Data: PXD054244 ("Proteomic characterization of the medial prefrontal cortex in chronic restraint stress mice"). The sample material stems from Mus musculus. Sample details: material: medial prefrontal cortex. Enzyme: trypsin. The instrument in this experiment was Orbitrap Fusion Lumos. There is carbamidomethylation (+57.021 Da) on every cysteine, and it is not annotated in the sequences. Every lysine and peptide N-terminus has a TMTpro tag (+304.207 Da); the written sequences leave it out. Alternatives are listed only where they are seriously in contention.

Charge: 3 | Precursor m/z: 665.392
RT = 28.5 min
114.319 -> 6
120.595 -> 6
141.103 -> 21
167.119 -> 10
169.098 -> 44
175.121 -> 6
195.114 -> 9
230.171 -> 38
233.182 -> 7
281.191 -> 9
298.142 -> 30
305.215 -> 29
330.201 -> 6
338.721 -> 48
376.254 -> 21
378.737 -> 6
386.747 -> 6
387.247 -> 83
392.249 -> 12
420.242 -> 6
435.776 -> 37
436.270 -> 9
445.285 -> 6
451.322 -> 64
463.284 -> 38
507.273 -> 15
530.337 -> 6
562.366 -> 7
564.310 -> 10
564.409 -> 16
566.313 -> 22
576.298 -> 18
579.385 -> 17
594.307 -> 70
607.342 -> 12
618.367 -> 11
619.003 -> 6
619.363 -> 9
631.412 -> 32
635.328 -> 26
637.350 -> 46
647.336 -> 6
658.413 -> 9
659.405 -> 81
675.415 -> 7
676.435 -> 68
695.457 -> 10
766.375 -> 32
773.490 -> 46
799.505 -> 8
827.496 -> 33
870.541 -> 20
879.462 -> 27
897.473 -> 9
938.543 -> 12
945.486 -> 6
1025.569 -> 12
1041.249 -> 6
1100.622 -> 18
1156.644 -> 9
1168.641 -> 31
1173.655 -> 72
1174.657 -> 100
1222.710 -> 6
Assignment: ASPVPAPAEPPPQK
Match probability: 0.99
Not ruled out: none in contention
PTMs: only the fixed ones
Theoretical neutral mass: 1993.1494 Da
Intensity explained: 44%
Bond coverage: 9 of 13
From protein: Protein piccolo (Pclo, Q9QYX7)
Residues: 1072-1085
Precursor neutral mass: 1993.154 Da
Stretches of unproven order: P3-V4, P5-A6, P7-E9
Ions assigned:
114.319 -> 6 (unassigned)
120.595 -> 6 (unassigned)
141.103 -> 21 (unassigned)
167.119 -> 10 (unassigned)
169.098 -> 44 (unassigned)
175.121 -> 6 (unassigned)
195.114 -> 9 (unassigned)
230.171 -> 38 (unassigned)
233.182 -> 7 (unassigned)
281.191 -> 9 (unassigned)
298.142 -> 30 (int PAE)
305.215 -> 29 (whole tag)
330.201 -> 6 (unassigned)
338.721 -> 48 (y3++)
376.254 -> 21 (b1)
378.737 -> 6 (y4-NH3++)
386.747 -> 6 (unassigned)
387.247 -> 83 (y4++)
392.249 -> 12 (unassigned)
420.242 -> 6 (unassigned)
435.776 -> 37 (y5++)
436.270 -> 9 (unassigned)
445.285 -> 6 (unassigned)
451.322 -> 64 (y1)
463.284 -> 38 (b2)
507.273 -> 15 (unassigned)
530.337 -> 6 (unassigned)
562.366 -> 7 (unassigned)
564.310 -> 10 (unassigned)
564.409 -> 16 (unassigned)
566.313 -> 22 (unassigned)
576.298 -> 18 (unassigned)
579.385 -> 17 (y2)
594.307 -> 70 (unassigned)
607.342 -> 12 (unassigned)
618.367 -> 11 (unassigned)
619.003 -> 6 (unassigned)
619.363 -> 9 (unassigned)
631.412 -> 32 (a4)
635.328 -> 26 (unassigned)
637.350 -> 46 (unassigned)
647.336 -> 6 (unassigned)
658.413 -> 9 (unassigned)
659.405 -> 81 (b4)
675.415 -> 7 (unassigned)
676.435 -> 68 (y3)
695.457 -> 10 (unassigned)
766.375 -> 32 (unassigned)
773.490 -> 46 (y4)
799.505 -> 8 (a6)
827.496 -> 33 (b6)
870.541 -> 20 (y5)
879.462 -> 27 (unassigned)
897.473 -> 9 (unassigned)
938.543 -> 12 (unassigned)
945.486 -> 6 (unassigned)
1025.569 -> 12 (unassigned)
1041.249 -> 6 (unassigned)
1100.622 -> 18 (unassigned)
1156.644 -> 9 (unassigned)
1168.641 -> 31 (unassigned)
1173.655 -> 72 (unassigned)
1174.657 -> 100 (unassigned)
1222.710 -> 6 (unassigned)